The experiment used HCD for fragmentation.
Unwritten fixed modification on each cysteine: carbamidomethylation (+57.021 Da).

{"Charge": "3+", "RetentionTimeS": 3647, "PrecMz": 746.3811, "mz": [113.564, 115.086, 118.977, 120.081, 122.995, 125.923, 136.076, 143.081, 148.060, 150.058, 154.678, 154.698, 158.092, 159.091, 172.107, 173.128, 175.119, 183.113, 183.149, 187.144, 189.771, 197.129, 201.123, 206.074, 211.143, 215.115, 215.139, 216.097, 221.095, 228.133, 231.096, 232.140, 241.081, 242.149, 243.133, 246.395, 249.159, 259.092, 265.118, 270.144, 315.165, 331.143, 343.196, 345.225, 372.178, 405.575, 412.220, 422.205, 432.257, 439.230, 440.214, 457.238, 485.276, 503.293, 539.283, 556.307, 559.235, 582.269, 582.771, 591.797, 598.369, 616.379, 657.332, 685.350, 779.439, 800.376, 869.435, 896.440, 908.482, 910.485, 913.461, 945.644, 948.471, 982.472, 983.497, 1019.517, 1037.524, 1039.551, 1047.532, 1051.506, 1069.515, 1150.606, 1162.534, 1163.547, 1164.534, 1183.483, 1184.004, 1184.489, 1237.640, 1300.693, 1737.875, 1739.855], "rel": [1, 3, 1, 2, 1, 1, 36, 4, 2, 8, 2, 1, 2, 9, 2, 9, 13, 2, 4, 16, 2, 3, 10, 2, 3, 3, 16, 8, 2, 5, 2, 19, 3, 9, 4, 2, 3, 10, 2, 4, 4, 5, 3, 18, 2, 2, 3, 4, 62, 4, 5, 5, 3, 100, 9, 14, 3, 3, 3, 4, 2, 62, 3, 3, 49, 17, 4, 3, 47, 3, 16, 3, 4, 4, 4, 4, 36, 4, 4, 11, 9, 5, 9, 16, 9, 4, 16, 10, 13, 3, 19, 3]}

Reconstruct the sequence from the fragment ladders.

Given a precursor m/z of 746.3811 and a charge of 3+, the neutral mass equals 2236.121 Da.

y series, C-terminal end first, starting from the mass of water plus a proton (19.018):
y1 175.119: +156.101 = R
y2 232.140: +57.021 = G
y3 345.225: +113.085 = L/I
y4 432.257: +87.032 = S
y5 503.293: +71.036 = A
y6 616.379: +113.086 = L/I
y7 779.439: +163.060 = Y
y8 908.482: +129.043 = E
y9 1037.524: +129.042 = E
y10 1150.606: +113.082 = L/I
y11 1237.640: +87.034 = S
Taking the last y ion from MH+ leaves 999.49 = a gap, not read here

The b-ion series, read from the N-terminus, with a start of 1.007 (one proton):
b2 143.081: +142.074 = a mass that would fit A + A
b3 242.149: +99.068 = V
b4 343.196: +101.047 = T
b5 457.238: +114.042 = N
b6 556.307: +99.069 = V
b7 685.350: +129.043 = E
b8 800.376: +115.026 = D
b9 913.461: +113.085 = L/I

b 913.461 plus y 1237.640 differs from the neutral mass plus two protons by 87.04 = S

Together the steps give <gap 142.074>VTNVEDLSSLEEYLASLGR, with each open stretch written as its mass. Each L may be isoleucine.

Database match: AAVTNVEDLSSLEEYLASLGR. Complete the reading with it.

142.074 Da is AA, whose residues add up to 142.074.
The whole peptide comes to 2236.122 Da, against 2236.121 measured.

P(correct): 99%
Annotated peaks: y5 (503.293), y4 (432.257), y6 (616.379), y7 (779.439), y8 (908.482), imm(Y) (136.076), y9 (1037.524), y2 (232.140), y3 (345.225), b8 (800.376), int. LE-CO (215.139), b9 (913.461), b6 (556.307), y1 (175.119), y11 (1237.640), int. EE (259.092), int. VT (201.123), b6-NH3 (539.283), b11-H2O (1069.515), int. VT-CO (173.128), b3 (242.149), int. TN (216.097), y10 (1150.606), b5-NH3 (440.214), b5 (457.238), y9-H2O (1019.517), int. LE (243.133), int. VTN (315.165), b5-H2O (439.230), b2 (143.081), y2-NH3 (215.115), a2 (115.086), b9-NH3 (896.440), b4 (343.196), int. EE-H2O (241.081), b7 (685.350), int. EE-CO (231.096), y6-H2O (598.369), int. LEE (372.178), y1-NH3 (158.092), int. VT-H2O (183.113)